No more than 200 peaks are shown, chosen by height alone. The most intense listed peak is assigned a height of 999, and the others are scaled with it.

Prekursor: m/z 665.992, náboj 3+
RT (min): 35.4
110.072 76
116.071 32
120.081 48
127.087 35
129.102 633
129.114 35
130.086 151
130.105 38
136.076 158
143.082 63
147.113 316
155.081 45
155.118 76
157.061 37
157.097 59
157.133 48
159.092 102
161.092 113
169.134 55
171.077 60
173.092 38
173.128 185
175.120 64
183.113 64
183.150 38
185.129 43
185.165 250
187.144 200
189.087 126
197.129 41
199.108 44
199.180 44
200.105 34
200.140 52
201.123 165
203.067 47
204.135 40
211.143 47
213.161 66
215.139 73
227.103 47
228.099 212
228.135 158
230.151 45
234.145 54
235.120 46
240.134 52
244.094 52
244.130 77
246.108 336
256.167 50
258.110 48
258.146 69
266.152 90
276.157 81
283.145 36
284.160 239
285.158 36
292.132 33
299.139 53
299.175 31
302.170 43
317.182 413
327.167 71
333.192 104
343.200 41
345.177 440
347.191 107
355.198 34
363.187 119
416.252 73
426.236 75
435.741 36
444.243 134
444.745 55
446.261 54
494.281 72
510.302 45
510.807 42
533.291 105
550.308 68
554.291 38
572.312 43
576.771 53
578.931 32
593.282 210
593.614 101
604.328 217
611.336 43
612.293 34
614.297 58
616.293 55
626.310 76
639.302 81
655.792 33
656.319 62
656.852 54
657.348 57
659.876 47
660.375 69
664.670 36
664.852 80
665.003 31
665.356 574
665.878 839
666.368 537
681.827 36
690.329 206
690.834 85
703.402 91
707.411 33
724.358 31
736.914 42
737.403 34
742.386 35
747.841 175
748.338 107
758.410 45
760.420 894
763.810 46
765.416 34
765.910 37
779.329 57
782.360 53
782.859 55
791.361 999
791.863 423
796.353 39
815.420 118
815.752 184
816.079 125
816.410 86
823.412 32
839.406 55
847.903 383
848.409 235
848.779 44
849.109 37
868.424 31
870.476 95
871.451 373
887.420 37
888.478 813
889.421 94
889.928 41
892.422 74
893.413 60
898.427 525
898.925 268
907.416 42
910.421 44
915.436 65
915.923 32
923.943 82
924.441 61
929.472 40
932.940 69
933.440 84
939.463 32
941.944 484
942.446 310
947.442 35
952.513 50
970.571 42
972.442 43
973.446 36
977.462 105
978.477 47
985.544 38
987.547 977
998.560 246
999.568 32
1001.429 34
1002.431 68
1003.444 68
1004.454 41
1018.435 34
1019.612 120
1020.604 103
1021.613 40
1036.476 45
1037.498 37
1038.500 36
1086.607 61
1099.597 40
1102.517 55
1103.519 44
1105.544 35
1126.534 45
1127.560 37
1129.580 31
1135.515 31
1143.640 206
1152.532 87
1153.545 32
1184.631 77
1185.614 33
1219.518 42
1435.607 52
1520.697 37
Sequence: LSTLSDQVNQRDFESEK [very strong]
Intensity explained: 34%; Bonds covered: 13 of 16; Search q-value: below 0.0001; From protein: Unconventional myosin-XVIIIa (Myo18a, Q9JMH9); Organism: Mus musculus; Order taken from the database: N9-Q10, R11-D12, F13-E14
Fragment annotation:
| m/z | ion |
|---|---|
| 120.08 | immonium F |
| 129.10 | y(1)-H2O |
| 129.11 | immonium R |
| 130.09 | y(1)-NH3 |
| 130.11 | y(1)-H2O isotope |
| 147.11 | y(1) |
| 173.09 | y(3)-H2O 2+ |
| 173.13 | a(2) |
| 183.11 | b(2)-H2O |
| 201.12 | b(2) |
| 258.15 | y(2)-H2O |
| 276.16 | y(2) |
| 284.16 | b(3)-H2O |
| 302.17 | b(3) |
| 345.18 | y(3)-H2O |
| 363.19 | y(3) |
| 576.77 | y(9) 2+ |
| 626.31 | y(10) 2+ |
| 639.30 | y(5) |
| 681.83 | y(11)-NH3 2+ |
| 690.33 | y(11) 2+ |
| 690.83 | y(11) 2+ isotope |
| 747.84 | y(12) 2+ |
| 748.34 | y(12) 2+ isotope |
| 782.36 | y(13)-H2O 2+ |
| 782.86 | y(13)-NH3 2+ |
| 791.36 | y(13) 2+ |
| 791.86 | y(13) 2+ isotope |
| 847.90 | y(14) 2+ |
| 848.41 | y(14) 2+ isotope |
| 889.42 | y(15)-H2O 2+ |
| 889.93 | y(15)-H2O 2+ isotope |
| 892.42 | y(7)-H2O |
| 893.41 | y(7)-NH3 |
| 898.43 | y(15) 2+ |
| 898.93 | y(15) 2+ isotope |
| 910.42 | y(7) |
| 932.94 | y(16)-H2O 2+ |
| 933.44 | y(16)-H2O 2+ isotope |
| 941.94 | y(16) 2+ |
| 942.45 | y(16) 2+ isotope |
| 1135.52 | y(9)-NH3 |
| 1152.53 | y(9) |
| 1153.55 | y(9) isotope |
Probable second peptide in the scan: TSGVVQGVASVAEK [z=2] - b(2) 189.09, b(3) 246.11, y(3) 347.19, b(5) 444.24, y(4) 446.26, y(5) 533.29, y(6) 604.33, y(7) 703.40, y(8) 760.42, y(9) 888.48, y(10) 987.55, y(12) 1143.64, b(13) 1185.61

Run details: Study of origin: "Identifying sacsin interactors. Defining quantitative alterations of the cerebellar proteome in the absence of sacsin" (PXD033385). The study's record names Homo sapiens and Mus musculus. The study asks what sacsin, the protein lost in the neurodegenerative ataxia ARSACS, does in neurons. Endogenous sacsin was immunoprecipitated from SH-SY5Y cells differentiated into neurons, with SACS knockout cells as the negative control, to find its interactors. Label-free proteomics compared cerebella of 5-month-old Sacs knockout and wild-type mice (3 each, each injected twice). Enzyme used for proteolysis: trypsin. Fragmentation = HCD.